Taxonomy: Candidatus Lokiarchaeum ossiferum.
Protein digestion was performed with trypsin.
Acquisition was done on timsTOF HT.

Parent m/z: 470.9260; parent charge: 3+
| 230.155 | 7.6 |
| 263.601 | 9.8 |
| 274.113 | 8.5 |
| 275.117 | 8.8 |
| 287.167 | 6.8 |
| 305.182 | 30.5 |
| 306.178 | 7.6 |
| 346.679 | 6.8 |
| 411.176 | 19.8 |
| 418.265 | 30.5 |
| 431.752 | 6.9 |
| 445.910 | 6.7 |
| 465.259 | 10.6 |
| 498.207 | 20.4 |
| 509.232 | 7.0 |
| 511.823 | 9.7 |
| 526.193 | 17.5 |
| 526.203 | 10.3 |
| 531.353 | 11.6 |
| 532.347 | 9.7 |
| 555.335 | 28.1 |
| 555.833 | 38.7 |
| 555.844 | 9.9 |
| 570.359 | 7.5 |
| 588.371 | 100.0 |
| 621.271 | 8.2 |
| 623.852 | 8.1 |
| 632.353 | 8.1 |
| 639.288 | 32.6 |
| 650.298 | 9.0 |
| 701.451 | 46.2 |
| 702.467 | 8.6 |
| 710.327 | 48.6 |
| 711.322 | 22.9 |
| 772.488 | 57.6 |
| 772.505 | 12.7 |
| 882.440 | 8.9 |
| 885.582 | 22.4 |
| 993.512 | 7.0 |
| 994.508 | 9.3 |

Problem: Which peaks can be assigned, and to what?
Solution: 305.182 is y3, 418.265 is y4, 531.353 is y5, 588.371 is y6, 701.451 is y7, 772.488 is y8, 885.582 is y9, 511.823 is y10^2+, 555.335 is y11^2+, 526.203 is b4, 263.601 is b4^2+, 639.288 is b5, 710.327 is b6, 993.512 is b9, 287.167 is y3-18, 570.359 is y6-18, 621.271 is b5-18, 498.207 is a4, 465.259 is prec-17^3+, 411.176 is WSH internal, 555.833 is y11^2+ M+1

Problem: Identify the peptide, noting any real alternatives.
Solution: DWSHIALGLLGTK
Certainty: near certain, 99%

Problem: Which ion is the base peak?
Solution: Peak m/z 588.371 -> y6: the last 6 residues (GLLGTK), charge 1+.

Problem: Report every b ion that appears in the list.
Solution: b4, b5, b6 and b9.